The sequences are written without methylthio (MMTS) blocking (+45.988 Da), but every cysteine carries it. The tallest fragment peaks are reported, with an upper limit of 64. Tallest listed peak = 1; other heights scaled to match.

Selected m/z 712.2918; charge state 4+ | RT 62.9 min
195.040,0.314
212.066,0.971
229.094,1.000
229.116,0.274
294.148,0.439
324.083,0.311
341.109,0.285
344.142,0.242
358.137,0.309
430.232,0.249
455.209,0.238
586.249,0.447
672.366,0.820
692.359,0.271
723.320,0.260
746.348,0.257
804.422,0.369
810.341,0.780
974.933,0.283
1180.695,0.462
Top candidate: NNEGSSNMNM[Oxidation]NRNDLDDVSHYEM[Oxidation]K [low]; NNEGSSNM[Oxidation]NMNRNDLDDVSHYEM[Oxidation]K [low]
Positional isomers that this scan does not fully resolve.
Protein: High-affinity glutamine permease (GNP1, P48813)
Species: Saccharomyces cerevisiae
Precursor neutral mass: 2845.138 Da
Ion assignments under the best match: {"212.066": "b2-NH3+", "229.094": "b2+", "229.116": "internal DL", "294.148": "y2+", "341.109": "b3-NH3+", "358.137": "b3+", "455.209": "y7++", "586.249": "y4+", "723.320": "y5+", "746.348": "y6-CH4SO+", "810.341": "y6+"}

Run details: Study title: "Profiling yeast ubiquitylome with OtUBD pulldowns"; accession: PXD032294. The analysed material came from Saccharomyces cerevisiae. Sample details: material: whole cell lysate, affinity pulldown eluate; medium: YPD; time: mid-exponential phase. Digestion: trypsin. Acquisition instrument: Q Exactive.